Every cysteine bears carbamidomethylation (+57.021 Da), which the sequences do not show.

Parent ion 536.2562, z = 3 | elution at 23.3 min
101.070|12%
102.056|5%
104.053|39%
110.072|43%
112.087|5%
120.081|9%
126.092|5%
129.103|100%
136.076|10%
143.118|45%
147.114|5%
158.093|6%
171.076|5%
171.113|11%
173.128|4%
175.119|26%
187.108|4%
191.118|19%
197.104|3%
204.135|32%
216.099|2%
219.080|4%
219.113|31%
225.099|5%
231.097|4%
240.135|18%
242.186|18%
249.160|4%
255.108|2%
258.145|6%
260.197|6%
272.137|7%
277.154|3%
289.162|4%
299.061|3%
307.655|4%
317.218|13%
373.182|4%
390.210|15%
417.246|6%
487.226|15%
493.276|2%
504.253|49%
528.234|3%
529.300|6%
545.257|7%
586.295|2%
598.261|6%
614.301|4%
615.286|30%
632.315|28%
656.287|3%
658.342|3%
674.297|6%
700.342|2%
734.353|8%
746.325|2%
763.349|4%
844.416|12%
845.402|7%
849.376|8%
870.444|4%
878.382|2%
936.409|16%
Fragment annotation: 101.070: imm Q; 102.056: imm E; 104.053: imm M; 112.087: imm R-NH3; 143.118: a2; 158.093: y1-NH3; 171.113: b2; 175.119: y1; 216.099: int NT; 231.097: int TE; 240.135: int EK-H2O; 258.145: int EK; 272.137: y2-NH3; 289.162: y2; 307.655: y5-H2O²⁺; 373.182: y3-NH3; 390.210: y3; 487.226: y4-NH3; 504.253: y4; 529.300: b5; 614.301: y5-H2O; 615.286: y5-NH3; 632.315: y5; 658.342: b6; 746.325: y6-NH3; 763.349: y6; 878.382: y7
Shortlist:
1. GLEKTEADMQNTNR [99%]
PTMs: none
Formula: C63H107N21O26S
Precursor mass error: +3.2 ppm
Bonds covered: 10 of 13
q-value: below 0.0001
From protein: Uncharacterized protein (HMPREF9195_00429, A0AA87NTM1)
Protein positions: 315-328
Neutral mass: 1605.747 Da
Apparently also in the isolation window: HSDMADLER [z=2] - 225.099: b2; 417.246: y3; 734.353: y6; 849.376: y7; 936.409: y8

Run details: Experimental condition: material: cell pellet. Proteolytic enzyme: trypsin. The instrument was Q Exactive.